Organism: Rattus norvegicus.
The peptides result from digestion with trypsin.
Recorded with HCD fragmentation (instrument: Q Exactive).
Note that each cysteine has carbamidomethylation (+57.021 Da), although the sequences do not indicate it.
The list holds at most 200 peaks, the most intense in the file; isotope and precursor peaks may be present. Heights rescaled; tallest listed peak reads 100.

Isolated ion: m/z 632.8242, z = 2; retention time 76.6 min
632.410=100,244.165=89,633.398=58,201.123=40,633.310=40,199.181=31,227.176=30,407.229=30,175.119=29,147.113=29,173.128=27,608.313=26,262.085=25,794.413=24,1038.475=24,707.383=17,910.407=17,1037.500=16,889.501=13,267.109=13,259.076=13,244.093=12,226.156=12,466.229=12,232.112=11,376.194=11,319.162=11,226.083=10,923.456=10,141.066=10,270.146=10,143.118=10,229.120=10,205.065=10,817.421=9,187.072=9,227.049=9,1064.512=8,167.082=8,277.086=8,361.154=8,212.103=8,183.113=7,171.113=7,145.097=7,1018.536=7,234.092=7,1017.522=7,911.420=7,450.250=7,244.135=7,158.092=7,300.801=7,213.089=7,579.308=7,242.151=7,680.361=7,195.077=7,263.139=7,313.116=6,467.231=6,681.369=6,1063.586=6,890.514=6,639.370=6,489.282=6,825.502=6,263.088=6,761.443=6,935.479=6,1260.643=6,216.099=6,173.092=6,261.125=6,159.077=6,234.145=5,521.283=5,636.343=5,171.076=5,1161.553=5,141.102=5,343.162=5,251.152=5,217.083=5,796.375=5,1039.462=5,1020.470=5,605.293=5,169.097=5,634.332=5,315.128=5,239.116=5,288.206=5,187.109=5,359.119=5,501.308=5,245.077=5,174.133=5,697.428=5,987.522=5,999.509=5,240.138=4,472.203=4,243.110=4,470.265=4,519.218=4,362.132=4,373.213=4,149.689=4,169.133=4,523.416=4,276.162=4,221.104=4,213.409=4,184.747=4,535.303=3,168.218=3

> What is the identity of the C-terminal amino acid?
Arginine [R].

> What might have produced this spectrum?
* IIQNCFLSNR, 0.90

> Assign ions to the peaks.
  158.092 y1-NH3
  175.119 y1
  199.181 a2
  227.176 b2
  376.194 y3
  489.282 y4
  636.343 y5
  796.375 y6
  910.407 y7
  1020.470 y8-H2O
  1038.475 y8
Another precursor seems to contribute: TCVADENAENCDKSIHTLFGDK, 4+, precursor 631.78. Ions: y1 147.113, b2 262.085, y3 319.162, b3 361.154, y4 466.229, y6 680.361, y7 817.421